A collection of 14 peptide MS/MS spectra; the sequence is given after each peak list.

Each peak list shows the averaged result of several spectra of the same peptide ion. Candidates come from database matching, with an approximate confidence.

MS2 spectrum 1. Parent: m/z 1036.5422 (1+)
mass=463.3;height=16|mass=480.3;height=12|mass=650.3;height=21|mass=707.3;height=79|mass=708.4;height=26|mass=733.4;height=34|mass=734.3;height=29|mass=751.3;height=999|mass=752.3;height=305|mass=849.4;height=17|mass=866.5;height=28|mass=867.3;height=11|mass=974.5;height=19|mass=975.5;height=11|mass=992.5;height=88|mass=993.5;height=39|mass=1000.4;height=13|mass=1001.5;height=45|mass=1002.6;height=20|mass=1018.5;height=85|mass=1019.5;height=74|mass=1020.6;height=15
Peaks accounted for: y7 at 751.3 | y7 13C at 752.3 | parent-H2O at 1018.5 | y8 at 866.5 | y6 at 650.3
Best match: AVDTGIFTGR (confidence 0.90)
Modifications: none | Calculated monoisotopic mass: 1035.5349 Da | Cleavages seen: 3 of 9 | Protein match: Phosphoenolpyruvate carboxykinase (ATP) (pckA, P22259) | Protein positions: 56-65

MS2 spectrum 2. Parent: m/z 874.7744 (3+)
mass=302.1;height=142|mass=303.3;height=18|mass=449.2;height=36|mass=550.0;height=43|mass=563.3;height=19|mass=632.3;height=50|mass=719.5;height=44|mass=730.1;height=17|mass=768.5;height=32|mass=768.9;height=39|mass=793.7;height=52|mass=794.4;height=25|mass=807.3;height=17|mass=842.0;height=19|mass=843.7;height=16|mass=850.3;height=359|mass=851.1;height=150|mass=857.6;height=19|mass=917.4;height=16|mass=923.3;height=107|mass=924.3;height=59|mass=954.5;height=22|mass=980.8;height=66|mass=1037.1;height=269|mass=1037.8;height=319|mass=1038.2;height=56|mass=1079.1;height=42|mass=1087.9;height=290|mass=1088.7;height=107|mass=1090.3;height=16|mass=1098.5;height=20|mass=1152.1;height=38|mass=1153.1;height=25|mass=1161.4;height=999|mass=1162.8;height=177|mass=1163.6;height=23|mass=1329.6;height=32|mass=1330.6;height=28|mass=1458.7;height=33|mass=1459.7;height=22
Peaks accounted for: b20²⁺ at 1161.4 | b15²⁺ at 850.3 | b19²⁺ at 1087.9 | b18²⁺ at 1037.1 | y3 at 302.1 | y8 at 923.3 | b17²⁺ at 980.8 | y8 13C at 924.3 | b5 at 632.3 | b20-H2O²⁺ at 1152.1 | y4 at 449.2 | b13 at 1458.7 | b12 at 1329.6 | b12 13C at 1330.6 | b13 13C at 1459.7
Best match: DRFNVPVSDADIEKLPYITFPEG (confidence 0.90)
Modifications: none | Calculated monoisotopic mass: 2621.3013 Da | Cleavages seen: 8 of 22 | Protein match: Pyruvate dehydrogenase E1 component (aceE, P0AFG8) | Protein positions: 423-445

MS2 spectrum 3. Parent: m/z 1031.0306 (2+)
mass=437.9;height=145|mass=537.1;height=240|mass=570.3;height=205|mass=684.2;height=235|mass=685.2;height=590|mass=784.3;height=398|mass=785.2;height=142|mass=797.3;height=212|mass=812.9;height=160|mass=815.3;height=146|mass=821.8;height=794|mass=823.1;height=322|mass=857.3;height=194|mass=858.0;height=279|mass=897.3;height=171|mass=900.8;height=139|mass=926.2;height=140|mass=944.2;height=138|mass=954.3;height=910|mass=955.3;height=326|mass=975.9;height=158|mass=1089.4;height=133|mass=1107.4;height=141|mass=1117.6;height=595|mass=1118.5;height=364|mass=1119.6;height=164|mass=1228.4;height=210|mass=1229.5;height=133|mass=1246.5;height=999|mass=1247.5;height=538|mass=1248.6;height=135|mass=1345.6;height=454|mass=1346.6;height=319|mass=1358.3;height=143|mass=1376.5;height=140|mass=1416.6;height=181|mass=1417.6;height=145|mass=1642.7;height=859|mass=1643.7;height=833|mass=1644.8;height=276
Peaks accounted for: y11 at 1246.5 | y9 at 954.3 | y15 at 1642.7 | y15 13C at 1643.7 | y15²⁺ at 821.8 | y10 at 1117.6 | y6 at 685.2 | y11 13C at 1247.5 | y12 at 1345.6 | y7 at 784.3 | y10 13C at 1118.5 | y9 13C at 955.3 | y12 13C at 1346.6 | b8-H2O at 797.3 | y5 at 570.3 | y16²⁺ at 857.3 | y13 at 1416.6 | y8 at 897.3 | y15-H2O²⁺ at 812.9 | b8 at 815.3 | y13 13C at 1417.6 | y7 13C at 785.2 | b10 at 1107.4 | b13 at 1376.5 | y17²⁺ at 900.8 | b10-H2O at 1089.4
Best match: FLSAPEAVEYGLVDSILTH (confidence 0.99)
Modifications: none | Calculated monoisotopic mass: 2060.0466 Da | Cleavages seen: 12 of 18 | Protein match: ATP-dependent Clp protease proteolytic subunit (clpP, P0A6G7) | Protein positions: 187-205

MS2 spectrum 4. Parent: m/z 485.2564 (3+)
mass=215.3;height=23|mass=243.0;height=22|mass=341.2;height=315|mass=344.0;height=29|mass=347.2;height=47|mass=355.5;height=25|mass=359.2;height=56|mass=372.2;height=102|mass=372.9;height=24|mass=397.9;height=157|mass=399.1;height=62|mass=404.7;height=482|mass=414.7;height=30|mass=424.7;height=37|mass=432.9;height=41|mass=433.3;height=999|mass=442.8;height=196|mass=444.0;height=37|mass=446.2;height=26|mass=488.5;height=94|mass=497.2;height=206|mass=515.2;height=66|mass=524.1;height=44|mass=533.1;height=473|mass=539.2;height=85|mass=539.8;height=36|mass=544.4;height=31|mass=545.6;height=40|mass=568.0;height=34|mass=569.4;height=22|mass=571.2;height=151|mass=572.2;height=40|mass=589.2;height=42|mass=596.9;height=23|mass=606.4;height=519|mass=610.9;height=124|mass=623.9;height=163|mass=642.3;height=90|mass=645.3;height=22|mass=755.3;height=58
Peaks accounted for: y8²⁺ at 433.3 | y11²⁺ at 606.4 | y11³⁺ at 404.7 | y10²⁺ at 533.1 | y6²⁺ at 341.2 | y9²⁺ at 497.2 | y7²⁺ at 397.9 | b5-H2O at 571.2 | b3-H2O at 372.2 | y9-H2O²⁺ at 488.5 | b6-H2O at 642.3 | b10-H2O²⁺ at 539.2 | y3 at 359.2 | b5 at 589.2 | y5 at 544.4 | b2 at 243.0
Best match: EIFAQAIHNASPR (confidence 0.99)
Modifications: none | Calculated monoisotopic mass: 1452.7474 Da | Cleavages seen: 8 of 12 | Protein match: Transcriptional regulatory protein GlrR (glrR, P0AFU4) | Protein positions: 171-183

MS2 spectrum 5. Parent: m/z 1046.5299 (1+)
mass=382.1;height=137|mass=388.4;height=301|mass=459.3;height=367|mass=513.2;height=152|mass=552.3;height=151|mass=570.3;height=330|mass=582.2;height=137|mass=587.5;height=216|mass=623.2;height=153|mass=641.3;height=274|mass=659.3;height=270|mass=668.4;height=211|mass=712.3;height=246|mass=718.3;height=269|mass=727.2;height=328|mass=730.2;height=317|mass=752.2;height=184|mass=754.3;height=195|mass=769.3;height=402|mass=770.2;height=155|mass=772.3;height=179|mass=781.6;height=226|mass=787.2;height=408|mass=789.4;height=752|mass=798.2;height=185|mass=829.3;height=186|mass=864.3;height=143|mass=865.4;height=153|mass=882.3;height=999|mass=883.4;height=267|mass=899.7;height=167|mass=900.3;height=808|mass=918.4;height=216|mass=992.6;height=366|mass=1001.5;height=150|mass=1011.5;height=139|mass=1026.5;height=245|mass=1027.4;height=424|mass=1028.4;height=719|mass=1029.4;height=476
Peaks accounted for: b10-H2O at 882.3 | b10 at 900.3 | y8 at 789.4 | parent-H2O at 1028.4 | b9 at 787.2 | b9-H2O at 769.3 | y5 at 459.3 | b6-H2O or y6-NH3 at 570.3 | b8 at 730.2 | y4 at 388.4 | b7-H2O at 641.3 | b7 at 659.3 | y7 at 718.3 | b10-H2O 13C at 883.4 | b8-H2O at 712.3 | y9 at 918.4 | y6 at 587.5 | b9-H2O 13C at 770.2
Best match: GAEAMQAAGLK (confidence 0.99)
Modifications: none | Calculated monoisotopic mass: 1045.5226 Da | Cleavages seen: 9 of 10 | Protein match: Periplasmic chaperone PpiD (ppiD, P0ADY1) | Protein positions: 515-525

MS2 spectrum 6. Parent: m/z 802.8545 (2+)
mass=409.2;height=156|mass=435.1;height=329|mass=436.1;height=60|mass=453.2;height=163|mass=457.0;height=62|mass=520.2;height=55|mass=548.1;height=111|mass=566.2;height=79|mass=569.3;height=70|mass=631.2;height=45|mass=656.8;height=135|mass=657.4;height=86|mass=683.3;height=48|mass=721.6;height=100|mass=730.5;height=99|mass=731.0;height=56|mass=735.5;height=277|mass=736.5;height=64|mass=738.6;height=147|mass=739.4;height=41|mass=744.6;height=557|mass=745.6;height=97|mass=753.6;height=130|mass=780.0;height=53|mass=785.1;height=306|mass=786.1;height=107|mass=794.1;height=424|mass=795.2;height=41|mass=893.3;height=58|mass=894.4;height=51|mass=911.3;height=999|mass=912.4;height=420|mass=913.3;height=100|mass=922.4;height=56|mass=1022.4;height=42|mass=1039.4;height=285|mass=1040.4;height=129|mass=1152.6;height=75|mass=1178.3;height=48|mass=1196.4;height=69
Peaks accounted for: y8 at 911.3 | b12²⁺ at 744.6 | parent-H2O²⁺ at 794.1 | y8 13C at 912.4 | b3-H2O at 435.1 | y9 at 1039.4 | b3 at 453.2 | y4 at 409.2 | y12²⁺ at 738.6 | y11²⁺ at 656.8 | y9 13C at 1040.4 | b4-H2O at 548.1 | b4 at 566.2 | y10 at 1152.6 | y5 at 569.3 | b9 at 1196.4 | b3-H2O 13C at 436.1 | y8-H2O at 893.3 | b7 at 922.4 | y9²⁺ at 520.2 | b9-H2O at 1178.3 | y6 at 683.3 | y9-NH3 at 1022.4
Best match: EYC(+57.02)IKPMNC(+57.02)PGHV (confidence 0.99)
Modifications: carbamidomethylation on C3 and carbamidomethylation on C9 | Calculated monoisotopic mass: 1603.6945 Da | Cleavages seen: 9 of 12 | Protein match: Threonine--tRNA ligase (thrS, P0A8M3) | Protein positions: 326-338

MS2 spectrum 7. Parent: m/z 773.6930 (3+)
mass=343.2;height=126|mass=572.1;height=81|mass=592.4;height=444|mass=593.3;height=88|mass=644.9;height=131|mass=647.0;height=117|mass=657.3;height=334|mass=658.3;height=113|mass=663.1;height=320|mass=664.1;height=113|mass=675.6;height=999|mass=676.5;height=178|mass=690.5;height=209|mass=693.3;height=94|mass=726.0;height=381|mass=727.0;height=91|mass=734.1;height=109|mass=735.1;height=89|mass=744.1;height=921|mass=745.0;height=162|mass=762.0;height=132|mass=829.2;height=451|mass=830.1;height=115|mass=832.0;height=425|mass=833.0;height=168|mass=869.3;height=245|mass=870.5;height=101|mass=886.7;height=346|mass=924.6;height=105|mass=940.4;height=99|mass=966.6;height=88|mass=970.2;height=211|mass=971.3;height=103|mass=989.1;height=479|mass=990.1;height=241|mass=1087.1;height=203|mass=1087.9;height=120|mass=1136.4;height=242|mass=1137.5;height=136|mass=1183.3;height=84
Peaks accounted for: y13²⁺ at 675.6 | y14²⁺ or b6-H2O at 744.1 | b18²⁺ at 989.1 | y16²⁺ at 829.2 | b10²⁺ at 592.4 | b15²⁺ at 832.0 | b13²⁺ or y20³⁺ at 726.0 | y17²⁺ at 886.7 | y6 at 657.3 | b5 at 663.1 | y8 at 869.3 | y11 at 1136.4 | b8 at 970.2 | b12²⁺ at 690.5 | b20²⁺ at 1087.1 | y11 13C at 1137.5 | b6 at 762.0 | y18³⁺ or b5-H2O at 644.9 | y3 at 343.2 | y12²⁺ at 647.0 | y6 13C at 658.3 | b5 13C at 664.1 | a6 at 734.1 | b17²⁺ at 924.6 | b8 13C at 971.3 | y9 at 940.4 | y18²⁺ at 966.6 | b10 at 1183.3
Best match: C(+39.99)PFC(+57.02)DVAHGRPVAPDANEPVK (confidence 0.99)
Modifications: cyclised carbamidomethylation on C1 and carbamidomethylation on C4 | Calculated monoisotopic mass: 2318.0572 Da | Cleavages seen: 13 of 20 | Protein match: Lipoyl synthase (lipA, P60716) | Protein positions: 98-118

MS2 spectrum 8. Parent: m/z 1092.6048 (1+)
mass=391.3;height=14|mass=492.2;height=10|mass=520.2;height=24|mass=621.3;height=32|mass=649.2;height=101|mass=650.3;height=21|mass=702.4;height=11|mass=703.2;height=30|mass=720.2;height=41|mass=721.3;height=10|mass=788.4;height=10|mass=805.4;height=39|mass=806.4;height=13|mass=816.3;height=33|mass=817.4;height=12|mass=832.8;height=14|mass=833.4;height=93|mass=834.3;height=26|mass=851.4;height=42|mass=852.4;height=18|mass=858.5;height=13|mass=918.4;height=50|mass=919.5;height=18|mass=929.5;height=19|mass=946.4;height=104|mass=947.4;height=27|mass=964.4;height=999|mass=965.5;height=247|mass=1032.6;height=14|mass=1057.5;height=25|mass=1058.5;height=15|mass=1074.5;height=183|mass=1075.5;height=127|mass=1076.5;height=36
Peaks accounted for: parent-H2O at 1074.5 | b8 at 946.4 | b5 at 649.2 | b7 at 833.4 | a8 at 918.4 | a7 at 805.4 | b8 13C at 947.4 | b7 13C at 834.3 | b4 at 520.2 | b5 13C at 650.3
Best match: AYREEAIIK (confidence 0.99)
Modifications: none | Calculated monoisotopic mass: 1091.5975 Da | Cleavages seen: 4 of 8 | Protein match: Tryptophanase (tnaA, P0A853) | Protein positions: 25-33

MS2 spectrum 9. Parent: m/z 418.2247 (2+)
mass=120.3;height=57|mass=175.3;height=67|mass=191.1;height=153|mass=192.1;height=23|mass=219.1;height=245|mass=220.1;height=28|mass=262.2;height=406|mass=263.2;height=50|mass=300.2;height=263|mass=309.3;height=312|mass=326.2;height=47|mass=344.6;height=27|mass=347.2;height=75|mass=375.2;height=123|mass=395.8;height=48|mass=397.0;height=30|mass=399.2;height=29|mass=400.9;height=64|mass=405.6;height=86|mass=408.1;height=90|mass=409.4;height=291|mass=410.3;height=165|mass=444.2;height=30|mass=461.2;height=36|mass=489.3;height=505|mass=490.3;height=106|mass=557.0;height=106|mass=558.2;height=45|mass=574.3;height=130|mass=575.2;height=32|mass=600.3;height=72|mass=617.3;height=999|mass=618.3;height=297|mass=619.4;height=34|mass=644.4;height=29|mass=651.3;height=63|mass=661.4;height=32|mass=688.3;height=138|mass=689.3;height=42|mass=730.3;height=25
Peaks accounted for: y5 at 617.3 | y4 at 489.3 | y2 at 262.2 | y5²⁺ at 309.3 | y5 13C at 618.3 | parent-H2O²⁺ at 409.4 | y5-H2O²⁺ at 300.2 | b2 at 219.1 | a2 at 191.1 | y6 at 688.3 | b5 at 574.3 | y3 at 375.2 | y4 13C at 490.3 | b3 at 347.2 | y5-NH3 at 600.3 | y6 13C at 689.3 | b4 at 461.2 | b6 at 661.4 | b5 13C at 575.2 | b4-NH3 at 444.2 | b6-NH3 at 644.4
Best match: FAQNISR (confidence 0.99)
Modifications: none | Calculated monoisotopic mass: 834.4348 Da | Cleavages seen: 6 of 6 | Protein match: D-tagatose-1,6-bisphosphate aldolase subunit GatY (gatY, P0C8J6) | Protein positions: 110-116

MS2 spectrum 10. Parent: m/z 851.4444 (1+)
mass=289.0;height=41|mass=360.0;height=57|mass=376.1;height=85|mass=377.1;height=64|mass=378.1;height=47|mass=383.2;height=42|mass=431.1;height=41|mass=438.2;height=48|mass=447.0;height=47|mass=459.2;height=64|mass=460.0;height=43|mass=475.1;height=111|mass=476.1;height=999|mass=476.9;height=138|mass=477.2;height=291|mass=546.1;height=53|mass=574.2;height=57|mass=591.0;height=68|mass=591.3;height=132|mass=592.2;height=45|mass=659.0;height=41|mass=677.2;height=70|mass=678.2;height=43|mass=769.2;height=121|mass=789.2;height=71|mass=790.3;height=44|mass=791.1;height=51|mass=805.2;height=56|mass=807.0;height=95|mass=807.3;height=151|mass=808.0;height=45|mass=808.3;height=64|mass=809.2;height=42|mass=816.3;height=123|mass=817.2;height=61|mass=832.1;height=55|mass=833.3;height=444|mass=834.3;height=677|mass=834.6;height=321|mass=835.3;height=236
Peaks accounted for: y4 at 476.1 | parent-NH3 at 834.3 | parent-H2O at 833.3 | y5 at 591.3 | b4 at 475.1 | b3 at 376.1 | y5 13C at 592.2
Best match: FLDVAMR (confidence 0.99)
Modifications: none | Calculated monoisotopic mass: 850.4371 Da | Cleavages seen: 3 of 6 | Protein match: Asparagine synthetase B [glutamine-hydrolyzing] (asnB, P22106) | Protein positions: 409-415

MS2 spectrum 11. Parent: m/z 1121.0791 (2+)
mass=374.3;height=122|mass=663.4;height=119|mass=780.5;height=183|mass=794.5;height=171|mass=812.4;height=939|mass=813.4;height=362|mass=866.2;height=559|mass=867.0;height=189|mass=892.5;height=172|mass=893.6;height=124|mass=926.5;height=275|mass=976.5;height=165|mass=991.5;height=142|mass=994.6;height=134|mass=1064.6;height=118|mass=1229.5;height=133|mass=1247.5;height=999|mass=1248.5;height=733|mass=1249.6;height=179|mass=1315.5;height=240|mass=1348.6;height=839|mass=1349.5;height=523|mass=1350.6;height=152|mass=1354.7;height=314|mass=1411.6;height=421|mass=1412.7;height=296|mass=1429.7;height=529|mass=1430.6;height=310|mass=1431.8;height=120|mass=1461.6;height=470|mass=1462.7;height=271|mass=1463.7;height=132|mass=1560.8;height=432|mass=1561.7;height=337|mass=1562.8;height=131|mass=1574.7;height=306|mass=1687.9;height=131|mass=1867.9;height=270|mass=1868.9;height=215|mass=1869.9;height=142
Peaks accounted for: y12 at 1247.5 | y8 at 812.4 | y13 at 1348.6 | y12 13C at 1248.5 | y17²⁺ at 866.2 | b15 at 1429.7 | y13 13C at 1349.5 | y14 at 1461.6 | y15 at 1560.8 | y8 13C at 813.4 | y15 13C at 1561.7 | b15 13C at 1430.6 | y9 at 926.5 | y14 13C at 1462.7 | b19 at 1867.9 | b19 13C at 1868.9 | b9 at 780.5 | b11-H2O at 976.5 | b21²⁺ at 991.5 | b11 at 994.6 | y12-H2O at 1229.5 | y4 at 374.3 | b8-H2O at 663.4
Best match: GGPLADGIVITPSHNPPEDGGIK (confidence 0.90)
Modifications: none | Calculated monoisotopic mass: 2240.1437 Da | Cleavages seen: 9 of 22 | Protein match: Phosphoglucomutase (pgm, P36938) | Protein positions: 134-156

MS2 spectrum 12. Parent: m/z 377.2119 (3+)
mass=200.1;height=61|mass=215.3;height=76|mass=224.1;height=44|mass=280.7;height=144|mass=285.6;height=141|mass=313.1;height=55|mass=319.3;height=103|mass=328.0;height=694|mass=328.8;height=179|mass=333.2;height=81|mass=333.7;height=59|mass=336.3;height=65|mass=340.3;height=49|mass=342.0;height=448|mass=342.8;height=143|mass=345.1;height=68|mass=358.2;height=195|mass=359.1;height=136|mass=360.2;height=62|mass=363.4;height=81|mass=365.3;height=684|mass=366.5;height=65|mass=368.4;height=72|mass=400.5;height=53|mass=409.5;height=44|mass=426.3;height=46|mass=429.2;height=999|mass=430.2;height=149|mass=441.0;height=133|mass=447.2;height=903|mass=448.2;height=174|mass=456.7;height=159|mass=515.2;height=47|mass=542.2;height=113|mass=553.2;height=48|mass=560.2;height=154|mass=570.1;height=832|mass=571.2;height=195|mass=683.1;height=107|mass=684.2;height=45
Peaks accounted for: y4 at 447.2 | b5 at 570.1 | b6²⁺ at 342.0 | b5 13C at 571.2 | y4 13C at 448.2 | y8-H2O²⁺ at 456.7 | y5 at 560.2 | y5²⁺ at 280.7 | b5²⁺ at 285.6 | b4 at 441.0 | b6 at 683.1 | b6-H2O²⁺ at 333.2 | y6²⁺ at 345.1 | b2 at 200.1 | b3 at 313.1 | b6 13C at 684.2 | y4²⁺ at 224.1
Best match: AQLQEIAQTK (confidence 0.99)
Modifications: none | Calculated monoisotopic mass: 1128.6139 Da | Cleavages seen: 5 of 9 | Protein match: Large ribosomal subunit protein uL11 (rplK, P0A7J7) | Protein positions: 104-113

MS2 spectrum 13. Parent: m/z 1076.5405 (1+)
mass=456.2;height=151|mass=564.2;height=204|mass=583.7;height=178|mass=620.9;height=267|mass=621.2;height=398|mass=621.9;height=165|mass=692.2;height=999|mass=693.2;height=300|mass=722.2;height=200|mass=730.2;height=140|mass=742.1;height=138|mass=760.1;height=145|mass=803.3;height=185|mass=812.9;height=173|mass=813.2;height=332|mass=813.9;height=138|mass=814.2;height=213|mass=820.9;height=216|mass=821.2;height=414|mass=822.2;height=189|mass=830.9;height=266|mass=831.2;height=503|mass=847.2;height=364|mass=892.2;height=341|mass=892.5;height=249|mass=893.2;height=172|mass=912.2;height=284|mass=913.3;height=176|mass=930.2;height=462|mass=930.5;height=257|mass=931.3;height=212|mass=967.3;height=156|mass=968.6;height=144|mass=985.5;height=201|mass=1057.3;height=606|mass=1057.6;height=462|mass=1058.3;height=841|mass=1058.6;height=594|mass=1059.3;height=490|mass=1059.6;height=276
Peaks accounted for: y7 at 692.2 | parent-H2O at 1058.3 | b9 at 831.2 | b10 at 930.2 | y8 at 821.2 | y6 at 621.2 | y9 at 892.2 | b9-H2O at 813.2 | y7 13C at 693.2 | b10-H2O at 912.2 | y5 at 564.2 | y8 13C at 822.2 | a9 or y8-H2O at 803.3 | b10-H2O 13C at 913.3 | b5 at 456.2 | b8 at 760.1 | b8-H2O at 742.1
Best match: ALAEAGC(+57.02)SAVK (confidence 0.99)
Modifications: carbamidomethylation on C7 | Calculated monoisotopic mass: 1075.5332 Da | Cleavages seen: 8 of 10 | Protein match: Inosine-5'-monophosphate dehydrogenase (guaB, P0ADG7) | Protein positions: 286-296

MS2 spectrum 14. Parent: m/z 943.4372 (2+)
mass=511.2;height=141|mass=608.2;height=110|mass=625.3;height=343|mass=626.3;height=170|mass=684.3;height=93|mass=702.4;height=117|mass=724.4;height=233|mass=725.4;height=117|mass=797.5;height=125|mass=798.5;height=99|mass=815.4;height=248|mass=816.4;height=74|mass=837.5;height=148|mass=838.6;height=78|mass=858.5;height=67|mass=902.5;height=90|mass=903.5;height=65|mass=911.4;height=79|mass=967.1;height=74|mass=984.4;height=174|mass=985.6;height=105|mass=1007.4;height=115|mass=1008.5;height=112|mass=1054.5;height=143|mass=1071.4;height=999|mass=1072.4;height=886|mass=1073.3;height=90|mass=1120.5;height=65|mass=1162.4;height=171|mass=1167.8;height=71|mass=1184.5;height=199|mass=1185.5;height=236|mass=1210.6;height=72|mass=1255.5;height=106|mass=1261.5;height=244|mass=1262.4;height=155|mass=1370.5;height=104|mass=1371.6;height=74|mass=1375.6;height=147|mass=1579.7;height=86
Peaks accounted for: y9 at 1071.4 | y5 at 625.3 | b8 at 815.4 | b12 at 1261.5 | y6 at 724.4 | y10 at 1184.5 | y8 at 984.4 | b11 at 1162.4 | y5 13C at 626.3 | b12 13C at 1262.4 | y7 at 837.5 | b13 at 1375.6 | y9-NH3 at 1054.5 | y4 at 511.2 | b8-H2O at 797.5 | b7 at 702.4 | y6 13C at 725.4 | y5-NH3 at 608.2 | y11 at 1255.5 | y8 13C at 985.6 | y12 at 1370.5 | b7-H2O at 684.3 | b9 at 902.5 | b15 at 1579.7 | y7 13C at 838.6 | b8 13C at 816.4 | y12 13C at 1371.6 | y15²⁺ at 858.5 | b9 13C at 903.5
Best match: GISEEDAISM(+15.99)IVNGFC(+57.02)K (confidence 0.99)
Modifications: oxidation on M10 and carbamidomethylation on C16 | Calculated monoisotopic mass: 1884.8598 Da | Cleavages seen: 11 of 16 | Protein match: Iron-sulfur cluster assembly protein SufB (sufB, P77522) | Protein positions: 452-468

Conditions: The analysed material came from Escherichia coli. These are CID spectra. MS2 resolution: low (0.5 m/z tolerance).